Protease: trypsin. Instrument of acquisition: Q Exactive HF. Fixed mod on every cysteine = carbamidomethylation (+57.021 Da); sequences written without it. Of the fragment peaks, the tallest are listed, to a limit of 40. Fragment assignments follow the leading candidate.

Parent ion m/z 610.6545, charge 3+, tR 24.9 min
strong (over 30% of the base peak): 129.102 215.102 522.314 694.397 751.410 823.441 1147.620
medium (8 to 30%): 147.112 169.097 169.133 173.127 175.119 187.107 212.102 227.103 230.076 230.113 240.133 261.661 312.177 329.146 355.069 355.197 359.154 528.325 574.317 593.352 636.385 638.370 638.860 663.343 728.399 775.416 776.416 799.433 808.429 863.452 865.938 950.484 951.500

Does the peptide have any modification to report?
Modifications to report: none.

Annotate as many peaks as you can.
{"169.097": "internal AP", "175.119": "y1", "187.107": "a2", "212.102": "internal NP", "215.102": "b2", "227.103": "internal PE", "230.076": "internal DN", "261.661": "y4^2+", "312.177": "y2", "329.146": "b3", "355.197": "internal PEK", "359.154": "internal QET", "522.314": "y4", "574.317": "y10^2+", "593.352": "y5", "694.397": "y6", "751.410": "y13^2+", "808.429": "y14^2+", "823.441": "y7", "865.938": "y15^2+", "951.500": "y8", "1147.620": "y10"}

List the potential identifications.
* VDNPEKPVQETAPIHR (near certain)

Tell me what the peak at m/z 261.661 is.
m/z 261.661 = y4^2+; the last 4 residues (PIHR), charge 2+.

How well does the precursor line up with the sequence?
The theoretical m/z is 610.6550, which gives an error of -0.8 ppm.

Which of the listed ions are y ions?
y1, y2, y4, y5, y6, y7, y8, y10, y13, y14 and y15.